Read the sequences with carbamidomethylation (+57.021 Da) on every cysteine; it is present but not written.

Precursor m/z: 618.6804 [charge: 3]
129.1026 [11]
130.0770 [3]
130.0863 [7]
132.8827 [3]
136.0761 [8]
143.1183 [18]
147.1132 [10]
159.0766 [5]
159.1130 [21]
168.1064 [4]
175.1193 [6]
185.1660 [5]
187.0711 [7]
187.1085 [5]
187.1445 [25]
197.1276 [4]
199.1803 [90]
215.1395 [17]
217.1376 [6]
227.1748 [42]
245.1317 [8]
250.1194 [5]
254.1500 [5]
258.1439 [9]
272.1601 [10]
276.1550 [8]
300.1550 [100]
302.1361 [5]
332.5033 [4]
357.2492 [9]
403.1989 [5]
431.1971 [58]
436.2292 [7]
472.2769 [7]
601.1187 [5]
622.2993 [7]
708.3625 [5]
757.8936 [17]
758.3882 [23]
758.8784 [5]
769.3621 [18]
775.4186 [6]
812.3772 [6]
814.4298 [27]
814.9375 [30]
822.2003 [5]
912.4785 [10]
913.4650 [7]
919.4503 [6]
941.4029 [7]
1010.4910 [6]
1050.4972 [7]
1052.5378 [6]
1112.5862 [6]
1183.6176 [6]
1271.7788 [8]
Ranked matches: {"LLLTTEATVHEIKEEK": 0.99}
PTMs: none
Formula: C82H140N20O28
Calculated mass: 1853.0146 Da
Precursor mass error: +2.6 ppm
Share of listed intensity explained: 42%
Protein match: Chaperonin GroEL (groEL, P42383)
Residues: 510-525
Taxon: Helicobacter pylori
Observed mass: 1853.019 Da
Specificity: one end was not made by the enzyme
Order not shown by the fragments: T4-A7, T8-V9, E11-E14
Interpreted peaks:
129.1026 [11] [y(1)-H2O]
130.0770 [3] [unknown]
130.0863 [7] [y(1)-NH3]
132.8827 [3] [unknown]
136.0761 [8] [unknown]
143.1183 [18] [unknown]
147.1132 [10] [y(1)]
159.0766 [5] [unknown]
159.1130 [21] [unknown]
168.1064 [4] [unknown]
175.1193 [6] [unknown]
185.1660 [5] [unknown]
187.0711 [7] [unknown]
187.1085 [5] [unknown]
187.1445 [25] [unknown]
197.1276 [4] [unknown]
199.1803 [90] [a(2)]
215.1395 [17] [unknown]
217.1376 [6] [unknown]
227.1748 [42] [b(2)]
245.1317 [8] [unknown]
250.1194 [5] [unknown]
254.1500 [5] [internal ATV-H2O]
258.1439 [9] [y(2)-H2O]
272.1601 [10] [internal ATV]
276.1550 [8] [y(2)]
300.1550 [100] [unknown]
302.1361 [5] [internal TEA]
332.5033 [4] [unknown]
357.2492 [9] [unknown]
403.1989 [5] [unknown]
431.1971 [58] [unknown]
436.2292 [7] [unknown]
472.2769 [7] [unknown]
601.1187 [5] [unknown]
622.2993 [7] [unknown]
708.3625 [5] [unknown]
757.8936 [17] [y(13)²⁺]
758.3882 [23] [y(6)-NH3]
758.8784 [5] [unknown]
769.3621 [18] [unknown]
775.4186 [6] [y(6)]
812.3772 [6] [unknown]
814.4298 [27] [y(14)²⁺]
814.9375 [30] [y(14)²⁺ isotope]
822.2003 [5] [unknown]
912.4785 [10] [y(7)]
913.4650 [7] [unknown]
919.4503 [6] [unknown]
941.4029 [7] [unknown]
1010.4910 [6] [unknown]
1050.4972 [7] [unknown]
1052.5378 [6] [unknown]
1112.5862 [6] [y(9)]
1183.6176 [6] [unknown]
1271.7788 [8] [unknown]

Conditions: Conditions of this sample: organism: Helicobacter pylori. For digestion, trypsin was used.